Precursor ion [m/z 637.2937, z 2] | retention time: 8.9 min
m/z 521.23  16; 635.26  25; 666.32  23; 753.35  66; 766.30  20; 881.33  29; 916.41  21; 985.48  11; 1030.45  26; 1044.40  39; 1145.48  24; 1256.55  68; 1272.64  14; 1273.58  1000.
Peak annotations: 666.32 (y(5)), 753.35 (y(6)), 916.41 (y(7)), 1030.45 (y(8)), 1145.48 (y(9)), 521.23 (b(4)), 1273.58 (precursor)
Peptide: KDNYSFQTDR - fairly high, 90%
Modified residues: none; Molecular formula: C54H80N16O20; Bond coverage: 5 of 9; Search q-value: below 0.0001; Protein's organism: Akkermansia muciniphila

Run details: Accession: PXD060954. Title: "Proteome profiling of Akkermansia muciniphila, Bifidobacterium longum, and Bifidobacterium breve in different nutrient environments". Sample organism: Akkermansia muciniphila ATCC BAA-835. Recorded for this sample: strain: ATCC BAA-835; treatment: monoculture; medium: BHI base medium; material: cell pellet; time: 24 h. Proteins were proteolysed with trypsin. Mass spectrometer used: timsTOF Pro.